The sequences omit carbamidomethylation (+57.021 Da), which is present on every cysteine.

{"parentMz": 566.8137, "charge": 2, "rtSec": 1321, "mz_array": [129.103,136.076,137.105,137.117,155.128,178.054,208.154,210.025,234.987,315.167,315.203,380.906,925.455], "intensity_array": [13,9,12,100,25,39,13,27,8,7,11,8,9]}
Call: K(+8.01)AEEAVNEVK(+8.01)
Estimated probability: 50%
Lower-ranked matches: none of these, probability 50%
Peak labels: 155.128 [y1], 925.455 [y8], 208.154 [b2], 137.117 [y1-H2O]

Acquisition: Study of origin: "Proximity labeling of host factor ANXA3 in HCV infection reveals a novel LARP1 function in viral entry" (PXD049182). Experimental condition: organism: Homo sapiens; hepatitis C virus; strain: Huh7.5; material: cell lysate streptavidin pull-down; extract: biotinylated proteins, streptavidin enrichment, in-gel trypsin digest. Protease used: trypsin. Fragmentation by HCD; spectra measured on Q Exactive.